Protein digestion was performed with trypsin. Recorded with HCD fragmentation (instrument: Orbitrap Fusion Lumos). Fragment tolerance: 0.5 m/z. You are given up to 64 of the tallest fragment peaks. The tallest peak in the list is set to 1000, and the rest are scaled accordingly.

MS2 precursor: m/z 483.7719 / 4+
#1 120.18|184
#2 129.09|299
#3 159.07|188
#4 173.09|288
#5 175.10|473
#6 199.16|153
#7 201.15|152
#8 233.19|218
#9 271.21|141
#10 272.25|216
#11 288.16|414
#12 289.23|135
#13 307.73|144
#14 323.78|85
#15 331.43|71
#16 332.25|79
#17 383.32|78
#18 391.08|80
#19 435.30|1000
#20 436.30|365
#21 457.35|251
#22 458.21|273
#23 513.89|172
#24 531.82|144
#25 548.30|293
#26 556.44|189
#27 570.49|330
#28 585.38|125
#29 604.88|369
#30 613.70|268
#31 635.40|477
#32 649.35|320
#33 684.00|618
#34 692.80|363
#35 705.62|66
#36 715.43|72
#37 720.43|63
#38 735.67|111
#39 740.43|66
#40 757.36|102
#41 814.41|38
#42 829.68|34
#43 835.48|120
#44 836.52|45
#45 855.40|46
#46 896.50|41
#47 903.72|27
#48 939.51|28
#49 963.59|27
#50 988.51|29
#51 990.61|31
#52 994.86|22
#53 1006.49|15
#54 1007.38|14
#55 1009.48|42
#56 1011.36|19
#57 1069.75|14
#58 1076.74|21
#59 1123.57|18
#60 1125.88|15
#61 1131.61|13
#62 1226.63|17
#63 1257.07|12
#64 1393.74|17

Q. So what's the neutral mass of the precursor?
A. Mass (neutral) 1931.058 Da, computed as (m/z − 1.00728) × 4.

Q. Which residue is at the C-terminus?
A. Arginine, written R.

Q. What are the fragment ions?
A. 175.10 (y1+ +R); 288.16 (y2+ +L); 435.30 (y3+ +F); 548.30 (y4+ +L); 635.40 (y5+ +S); 458.21 (b4+); 757.36 (b7+ +IAD); 457.35 (b8++ +R); 513.89 (b9++ +L); 570.49 (b10++ +I); 1226.63 (b11+ +S); 613.70 (b11++); 649.35 (b12++ +A); 692.80 (b13++ +S); 271.21 (y2-NH3+); 896.50 (b8-NH3+); 1009.48 (b9-NH3+); 604.88 (b11-H2O++); 684.00 (b13-H2O++); 120.18 (immonium F); 436.30 (y3+ isotope)

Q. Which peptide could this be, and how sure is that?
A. GREDIADRLISASLFLR, near certain

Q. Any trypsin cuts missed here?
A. Number missed: 2, directly after R2 and R8.

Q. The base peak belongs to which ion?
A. mz=435.30; ion=y3+; description=the last 3 residues (FLR), charge 1+

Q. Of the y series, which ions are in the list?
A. y1, y2, y3, y4 and y5.